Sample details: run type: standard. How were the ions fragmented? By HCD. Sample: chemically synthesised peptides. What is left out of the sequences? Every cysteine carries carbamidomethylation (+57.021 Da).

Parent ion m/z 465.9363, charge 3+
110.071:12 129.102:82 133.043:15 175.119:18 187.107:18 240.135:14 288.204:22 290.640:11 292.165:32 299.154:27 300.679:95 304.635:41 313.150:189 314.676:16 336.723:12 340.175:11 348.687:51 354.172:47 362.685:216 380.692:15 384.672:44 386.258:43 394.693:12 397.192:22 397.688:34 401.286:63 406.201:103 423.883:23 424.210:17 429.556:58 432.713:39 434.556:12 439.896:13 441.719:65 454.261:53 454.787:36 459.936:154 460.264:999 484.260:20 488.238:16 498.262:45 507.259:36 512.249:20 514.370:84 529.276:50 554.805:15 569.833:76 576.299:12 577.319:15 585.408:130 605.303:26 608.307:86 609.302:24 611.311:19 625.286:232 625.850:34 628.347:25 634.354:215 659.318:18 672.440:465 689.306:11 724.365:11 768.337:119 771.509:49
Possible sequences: {"KETEHVSALILR": "high, 99%"}
Modified residues: none
Precursor error: -0.8 ppm
Share of listed intensity explained: 71%
Bonds covered: 10 of 11
Observed mass: 1394.787 Da
Order not shown by the fragments: T3-E4
Labelled peaks: 110.071: Imm-H, 175.119: y1+, 187.107: internal VS, 240.135: b2-H2O+, 288.204: y2+, 304.635: b5-NH3++, 313.150: b5++, 336.723: y6++, 354.172: b6-NH3++, 362.685: b6++, 386.258: y7++, 397.192: b7-H2O++, 397.688: b7-NH3++, 401.286: y3+, 406.201: b7++, 432.713: b8-H2O++, 441.719: b8++, 454.787: y8++, 459.936: parent-H2O+++, 460.264: parent-NH3+++, 488.238: b4+, 498.262: b9++, 514.370: y4+, 554.805: b10++, 569.833: y10++, 585.408: y5+, 634.354: y11++, 672.440: y6+, 724.365: b6+, 771.509: y7+